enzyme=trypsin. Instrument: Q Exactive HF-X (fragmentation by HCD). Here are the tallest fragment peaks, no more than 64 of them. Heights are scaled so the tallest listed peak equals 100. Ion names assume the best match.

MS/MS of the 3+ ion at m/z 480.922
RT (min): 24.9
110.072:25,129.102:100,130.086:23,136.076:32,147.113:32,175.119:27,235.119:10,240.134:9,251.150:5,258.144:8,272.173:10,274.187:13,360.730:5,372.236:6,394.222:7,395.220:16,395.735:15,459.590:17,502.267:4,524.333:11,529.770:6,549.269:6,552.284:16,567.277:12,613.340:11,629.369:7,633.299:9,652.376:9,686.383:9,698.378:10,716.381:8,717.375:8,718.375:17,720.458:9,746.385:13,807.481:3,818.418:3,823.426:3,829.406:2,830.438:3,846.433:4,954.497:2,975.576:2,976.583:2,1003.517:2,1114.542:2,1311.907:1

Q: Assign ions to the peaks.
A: 147.11 is y1 +K; 567.28 is y4 +EYQ; 633.30 is b5; 746.39 is b6 +L; 1003.52 is b8 +KE; 502.27 is b8++; 129.10 is y1-H2O; 130.09 is y1-NH3; 258.14 is y2-NH3; 549.27 is y4-H2O; 459.59 is p-CH4SO+++; 136.08 is imm. Y

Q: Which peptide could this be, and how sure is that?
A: M[Oxidation]LRESLKEYQK (very strong, 99%)

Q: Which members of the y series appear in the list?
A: y1 and y4.

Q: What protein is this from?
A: Nuclear pore complex protein Nup155 (Nup155, Q99P88), residues 896 to 906.